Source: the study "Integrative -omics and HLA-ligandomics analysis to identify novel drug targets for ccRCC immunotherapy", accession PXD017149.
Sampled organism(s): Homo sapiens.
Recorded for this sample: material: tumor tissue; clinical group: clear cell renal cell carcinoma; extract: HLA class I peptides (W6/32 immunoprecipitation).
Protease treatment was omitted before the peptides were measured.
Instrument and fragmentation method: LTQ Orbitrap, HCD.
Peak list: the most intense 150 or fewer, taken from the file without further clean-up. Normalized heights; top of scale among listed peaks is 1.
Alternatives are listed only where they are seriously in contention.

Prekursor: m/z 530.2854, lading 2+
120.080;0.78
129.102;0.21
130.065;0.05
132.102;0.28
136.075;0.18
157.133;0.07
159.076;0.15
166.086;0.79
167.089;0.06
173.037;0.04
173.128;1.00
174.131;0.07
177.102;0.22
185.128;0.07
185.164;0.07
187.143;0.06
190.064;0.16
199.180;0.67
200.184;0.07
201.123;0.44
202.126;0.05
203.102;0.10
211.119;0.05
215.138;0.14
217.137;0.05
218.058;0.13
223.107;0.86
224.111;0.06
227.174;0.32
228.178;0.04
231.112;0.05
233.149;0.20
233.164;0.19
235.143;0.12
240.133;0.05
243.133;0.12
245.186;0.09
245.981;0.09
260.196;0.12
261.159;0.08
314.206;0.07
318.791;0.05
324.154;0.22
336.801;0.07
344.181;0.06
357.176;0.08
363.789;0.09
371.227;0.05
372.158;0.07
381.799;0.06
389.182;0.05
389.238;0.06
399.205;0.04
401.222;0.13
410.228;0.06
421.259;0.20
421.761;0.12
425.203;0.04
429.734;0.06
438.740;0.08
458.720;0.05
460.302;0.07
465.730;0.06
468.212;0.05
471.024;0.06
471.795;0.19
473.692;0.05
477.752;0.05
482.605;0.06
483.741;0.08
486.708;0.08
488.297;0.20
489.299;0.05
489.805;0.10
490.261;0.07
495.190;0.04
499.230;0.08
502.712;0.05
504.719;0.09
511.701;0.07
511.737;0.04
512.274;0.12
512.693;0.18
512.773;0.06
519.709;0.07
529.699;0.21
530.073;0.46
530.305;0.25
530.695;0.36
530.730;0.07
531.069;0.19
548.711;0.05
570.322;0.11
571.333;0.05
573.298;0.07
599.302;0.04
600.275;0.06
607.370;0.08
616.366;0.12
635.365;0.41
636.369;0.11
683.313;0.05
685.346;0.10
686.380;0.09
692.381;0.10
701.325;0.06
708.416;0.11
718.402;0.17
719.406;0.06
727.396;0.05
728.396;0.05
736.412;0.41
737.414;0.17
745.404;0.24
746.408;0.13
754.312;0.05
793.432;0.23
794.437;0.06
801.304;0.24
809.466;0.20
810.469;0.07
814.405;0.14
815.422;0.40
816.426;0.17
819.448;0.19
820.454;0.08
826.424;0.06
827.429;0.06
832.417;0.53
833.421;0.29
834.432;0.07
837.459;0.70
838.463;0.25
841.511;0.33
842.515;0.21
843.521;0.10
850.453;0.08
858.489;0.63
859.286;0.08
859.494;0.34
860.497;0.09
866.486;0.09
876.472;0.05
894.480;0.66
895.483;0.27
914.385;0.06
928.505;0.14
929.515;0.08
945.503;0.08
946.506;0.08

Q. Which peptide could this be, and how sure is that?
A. {"ARFLFTTGF": "99%"}

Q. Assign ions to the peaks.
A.
- 120.080: immonium F
- 166.086: y(1)
- 167.089: y(1) iso1
- 211.119: b(2)-NH3
- 223.107: y(2)
- 224.111: y(2) iso1
- 324.154: y(3)
- 410.228: b(7)-H2O(2+)
- 425.203: y(4)
- 438.740: b(8)-H2O(2+)
- 460.302: a(4)
- 488.297: b(4)
- 489.299: b(4) iso1
- 607.370: a(5)
- 635.365: b(5)
- 636.369: b(5) iso1
- 708.416: a(6)
- 718.402: b(6)-H2O
- 719.406: b(6)-H2O iso1
- 736.412: b(6)
- 737.414: b(6) iso1
- 809.466: a(7)
- 810.469: a(7) iso1
- 814.405: y(7)-H2O
- 819.448: b(7)-H2O
- 820.454: b(7)-H2O iso1
- 832.417: y(7)
- 833.421: y(7) iso1
- 834.432: y(7) iso2
- 837.459: b(7)
- 838.463: b(7) iso1
- 866.486: a(8)
- 876.472: b(8)-H2O
- 894.480: b(8)
- 895.483: b(8) iso1

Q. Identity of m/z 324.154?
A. Assignment for m/z 324.154: y(3), i.e. the last 3 residues (TGF), charge 1+.

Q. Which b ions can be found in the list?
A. b4, b5, b6, b7 and b8.

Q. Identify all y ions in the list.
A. y1, y2, y3, y4 and y7.

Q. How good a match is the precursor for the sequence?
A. Theory gives m/z 530.2847; the error is then +1.3 ppm.